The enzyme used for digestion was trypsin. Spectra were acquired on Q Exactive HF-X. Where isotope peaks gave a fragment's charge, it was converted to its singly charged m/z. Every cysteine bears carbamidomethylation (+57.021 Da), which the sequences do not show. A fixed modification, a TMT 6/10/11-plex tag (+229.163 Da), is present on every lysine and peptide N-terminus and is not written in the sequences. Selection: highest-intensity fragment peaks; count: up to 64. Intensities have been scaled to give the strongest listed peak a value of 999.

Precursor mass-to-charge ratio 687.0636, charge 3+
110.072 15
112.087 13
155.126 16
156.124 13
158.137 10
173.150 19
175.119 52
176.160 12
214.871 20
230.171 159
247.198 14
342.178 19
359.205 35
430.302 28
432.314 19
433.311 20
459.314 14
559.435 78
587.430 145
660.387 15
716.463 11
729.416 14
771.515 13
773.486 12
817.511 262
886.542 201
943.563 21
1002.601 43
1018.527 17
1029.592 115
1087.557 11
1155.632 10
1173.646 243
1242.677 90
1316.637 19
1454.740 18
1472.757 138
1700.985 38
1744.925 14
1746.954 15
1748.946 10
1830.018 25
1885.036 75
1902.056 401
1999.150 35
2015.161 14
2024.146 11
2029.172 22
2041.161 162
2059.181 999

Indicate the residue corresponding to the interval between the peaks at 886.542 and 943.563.
The observed gap, 57.021, agrees with the residue mass of glycine (G), 57.021.

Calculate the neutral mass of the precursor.
Using (m/z − 1.00728) × 3, the mass is 2058.169 Da.

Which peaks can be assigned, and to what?
112.087,immonium R-NH3
175.119,y1+
230.171,tag ion
342.178,y3-NH3+
359.205,y3+
459.314,internal TK
559.435,a1+
587.430,b1+
716.463,y4+
771.515,b3+
817.511,y5+
886.542,b4+
943.563,b5+
1029.592,y7+
1155.632,y9-H2O+
1173.646,y9+
1242.677,b8+
1454.740,y12-H2O+
1472.757,y12+
1700.985,b10+
2059.181,p+

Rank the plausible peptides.
KPSDGSPDTKPSR (confidence 0.99)

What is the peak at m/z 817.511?
m/z 817.511 is assigned as y5+, that is, the last 5 residues (TKPSR), charge 1+.

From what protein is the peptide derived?
Proline-rich protein PRCC (PRCC, Q92733), residues 207 to 219.